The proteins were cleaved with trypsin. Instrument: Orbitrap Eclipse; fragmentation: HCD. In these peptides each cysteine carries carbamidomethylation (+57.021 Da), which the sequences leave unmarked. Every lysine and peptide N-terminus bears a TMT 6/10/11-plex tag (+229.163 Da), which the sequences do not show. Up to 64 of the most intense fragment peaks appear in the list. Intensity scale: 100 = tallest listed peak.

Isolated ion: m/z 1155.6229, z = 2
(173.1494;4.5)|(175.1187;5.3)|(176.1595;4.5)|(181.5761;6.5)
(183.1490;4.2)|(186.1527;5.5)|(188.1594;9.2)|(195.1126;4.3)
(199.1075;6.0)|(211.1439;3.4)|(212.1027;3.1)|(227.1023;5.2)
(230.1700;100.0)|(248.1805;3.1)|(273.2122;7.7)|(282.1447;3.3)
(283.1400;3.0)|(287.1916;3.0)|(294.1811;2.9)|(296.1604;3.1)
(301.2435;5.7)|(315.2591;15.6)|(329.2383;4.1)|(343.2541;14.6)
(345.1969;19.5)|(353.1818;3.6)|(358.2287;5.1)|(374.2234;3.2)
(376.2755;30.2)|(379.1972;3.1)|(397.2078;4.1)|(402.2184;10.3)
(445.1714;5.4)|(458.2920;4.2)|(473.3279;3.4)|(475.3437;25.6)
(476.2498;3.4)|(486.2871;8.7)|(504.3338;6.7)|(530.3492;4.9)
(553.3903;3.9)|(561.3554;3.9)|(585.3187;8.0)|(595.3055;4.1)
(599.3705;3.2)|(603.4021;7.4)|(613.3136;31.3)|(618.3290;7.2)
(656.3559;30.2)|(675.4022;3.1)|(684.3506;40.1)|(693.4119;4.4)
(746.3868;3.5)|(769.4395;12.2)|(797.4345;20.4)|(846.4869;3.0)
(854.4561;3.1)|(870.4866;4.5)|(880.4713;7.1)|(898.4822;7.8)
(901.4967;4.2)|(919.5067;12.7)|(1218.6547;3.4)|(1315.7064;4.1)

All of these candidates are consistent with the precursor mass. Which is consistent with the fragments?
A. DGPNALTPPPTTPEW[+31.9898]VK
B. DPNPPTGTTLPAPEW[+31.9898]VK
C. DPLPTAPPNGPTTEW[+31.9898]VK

Final answer: A, DGPNALTPPPTTPEW[+31.9898]VK. The matched b and y ions number 12 for A, 5 for B and 4 for C.

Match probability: 0.90
Interpreted peaks: 230.1700 is cleaved tag, 283.1400 is int. PNA, 296.1604 is int. TPP, 345.1969 is b1, 374.2234 is a2, 376.2755 is y1, 397.2078 is int. PPTT, 402.2184 is b2, 445.1714 is int. PEW[+31.9898], 475.3437 is y2, 585.3187 is a4, 595.3055 is b4-H2O, 613.3136 is b4, 656.3559 is a5, 675.4022 is y3-H2O, 684.3506 is b5, 693.4119 is y3, 769.4395 is a6, 797.4345 is b6, 870.4866 is a7, 880.4713 is b7-H2O, 898.4822 is b7, 901.4967 is y5-H2O, 919.5067 is y5, 1218.6547 is y8, 1315.7064 is y9